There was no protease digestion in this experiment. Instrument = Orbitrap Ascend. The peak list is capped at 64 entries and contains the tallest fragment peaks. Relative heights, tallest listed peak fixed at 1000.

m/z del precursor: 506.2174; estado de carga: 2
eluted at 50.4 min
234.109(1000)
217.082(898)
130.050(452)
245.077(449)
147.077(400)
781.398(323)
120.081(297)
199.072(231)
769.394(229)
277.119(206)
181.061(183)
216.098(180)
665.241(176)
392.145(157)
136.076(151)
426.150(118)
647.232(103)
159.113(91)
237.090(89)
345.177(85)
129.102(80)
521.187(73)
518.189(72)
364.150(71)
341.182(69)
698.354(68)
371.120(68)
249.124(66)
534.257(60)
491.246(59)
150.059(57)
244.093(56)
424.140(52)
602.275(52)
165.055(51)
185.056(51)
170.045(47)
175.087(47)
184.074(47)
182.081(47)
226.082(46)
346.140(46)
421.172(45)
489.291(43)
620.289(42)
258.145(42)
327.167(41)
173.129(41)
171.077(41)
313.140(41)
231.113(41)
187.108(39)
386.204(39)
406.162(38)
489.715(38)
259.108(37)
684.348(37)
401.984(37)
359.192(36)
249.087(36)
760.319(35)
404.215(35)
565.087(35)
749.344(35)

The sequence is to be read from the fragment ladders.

The precursor ion (m/z 506.2174, charge 2+) has a neutral mass of 1010.420 Da.

y-ion series, C-terminus onward, starting at 19.018 (water plus a proton):
y1 147.077: +128.059 = Q
y2 234.109: +87.032 = S
y4 404.215: +170.106 = maybe A + V, or G + L/I; order not shown
y5 491.246: +87.031 = S
y6 620.289: +129.043 = E
Gap between the last y ion and the whole peptide (MH+): 391.14 = an open gap

The b ions, taken from the N-terminus, build up from a proton (1.007):
b2 245.077: +244.070 = maybe D + E, or M(+15.99) + P; order not shown
b3 392.145: +147.068 = F
b4 521.187: +129.042 = E
b6 665.241: +144.054 = maybe G + S; order not shown
From the last b ion to the whole peptide (MH+ - H2O): 328.18 = an open gap

From b 665.241, y 404.215 and the neutral mass: 57.02 = G
From b 665.241, y 234.109 and the neutral mass: 113.08 = L/I

From these steps alone: [gap 244.070]FESGLSQ. L stands for leucine or isoleucine, which have the same mass.

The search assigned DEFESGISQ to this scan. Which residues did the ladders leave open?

The gap of 244.070 is DE, calculated 244.070.
Calculated mass 1010.419 Da; observed 1010.420 Da.

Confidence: almost certain
What each peak is: 120.081 is imm F | 130.050 is y1-NH3 | 147.077 is y1 | 216.098 is y2-H2O | 217.082 is a2 | 234.109 is y2 | 245.077 is b2 | 249.124 is int. EF-CO | 258.145 is int. SGI | 259.108 is int. EF-H2O | 277.119 is int. EF | 345.177 is int. SGIS | 364.150 is a3 | 386.204 is y4-H2O | 392.145 is b3 | 404.215 is y4 | 406.162 is int. EFE | 421.172 is int. FESG | 491.246 is y5 | 521.187 is b4 | 602.275 is y6-H2O | 620.289 is y6 | 647.232 is b6-H2O | 665.241 is b6 | 749.344 is y7-H2O | 760.319 is b7-H2O